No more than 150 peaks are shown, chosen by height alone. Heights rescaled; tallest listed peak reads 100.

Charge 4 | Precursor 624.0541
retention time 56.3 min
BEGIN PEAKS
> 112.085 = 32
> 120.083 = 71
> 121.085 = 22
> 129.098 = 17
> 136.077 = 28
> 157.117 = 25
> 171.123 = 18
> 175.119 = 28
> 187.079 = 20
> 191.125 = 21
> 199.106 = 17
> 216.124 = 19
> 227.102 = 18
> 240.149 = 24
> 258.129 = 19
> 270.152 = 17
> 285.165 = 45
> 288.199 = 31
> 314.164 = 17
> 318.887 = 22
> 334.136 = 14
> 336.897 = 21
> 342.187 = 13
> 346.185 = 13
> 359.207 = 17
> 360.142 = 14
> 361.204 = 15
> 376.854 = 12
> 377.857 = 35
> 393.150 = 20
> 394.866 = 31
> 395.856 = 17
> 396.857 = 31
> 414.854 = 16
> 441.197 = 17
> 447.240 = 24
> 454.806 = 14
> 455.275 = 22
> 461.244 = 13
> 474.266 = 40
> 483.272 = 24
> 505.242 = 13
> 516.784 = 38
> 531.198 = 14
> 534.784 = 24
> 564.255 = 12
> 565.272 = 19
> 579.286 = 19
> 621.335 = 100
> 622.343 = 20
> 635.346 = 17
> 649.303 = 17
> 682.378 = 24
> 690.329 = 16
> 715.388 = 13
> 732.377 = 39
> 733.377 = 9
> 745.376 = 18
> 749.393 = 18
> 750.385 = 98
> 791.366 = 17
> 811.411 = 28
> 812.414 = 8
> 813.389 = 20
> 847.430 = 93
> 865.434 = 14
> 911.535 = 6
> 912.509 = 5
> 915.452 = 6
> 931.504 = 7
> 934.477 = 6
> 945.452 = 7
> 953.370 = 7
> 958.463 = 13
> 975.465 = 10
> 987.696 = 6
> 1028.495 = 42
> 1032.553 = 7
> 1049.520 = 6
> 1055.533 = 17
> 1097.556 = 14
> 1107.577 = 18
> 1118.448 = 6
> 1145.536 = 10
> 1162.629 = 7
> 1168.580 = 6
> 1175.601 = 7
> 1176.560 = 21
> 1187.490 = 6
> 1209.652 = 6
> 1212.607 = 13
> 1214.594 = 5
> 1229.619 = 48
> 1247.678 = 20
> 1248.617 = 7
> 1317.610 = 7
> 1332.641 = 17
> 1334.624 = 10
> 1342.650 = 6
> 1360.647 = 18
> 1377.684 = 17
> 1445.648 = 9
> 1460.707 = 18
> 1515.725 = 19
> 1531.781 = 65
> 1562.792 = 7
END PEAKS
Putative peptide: RQPTAQEFRDMQASPEFGELR (very high, 99%)
Mods: none
Elemental formula: C106H165N33O35S
Precursor error: +0.3 ppm
Bond coverage: 15 of 20
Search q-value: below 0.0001
From protein: Uncharacterized membrane protein (Cgl0832, Q8NS50)
Residues: 11-31
Peaks accounted for: 120.083 [immonium F] | 175.119 [y1] | 285.165 [b2] | 288.199 [y2] | 455.275 [a4] | 474.266 [y4] | 483.272 [b4] | 621.335 [y5] | 622.343 [y5+i] | 682.378 [b6] | 690.329 [y12^2] | 732.377 [y6-H2O] | 733.377 [y6-H2O+i] | 750.385 [y6] | 811.411 [b7] | 812.414 [b7+i] | 847.430 [y7] | 934.477 [y8] | 958.463 [b8] | 1097.556 [b9-NH3] | 1229.619 [b10] | 1342.650 [b11-H2O] | 1360.647 [b11]

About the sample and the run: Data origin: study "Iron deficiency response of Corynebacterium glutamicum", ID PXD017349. Taxon: Corynebacterium glutamicum ATCC 13032. The proteins underwent trypsin digestion. Run on TripleTOF 6600.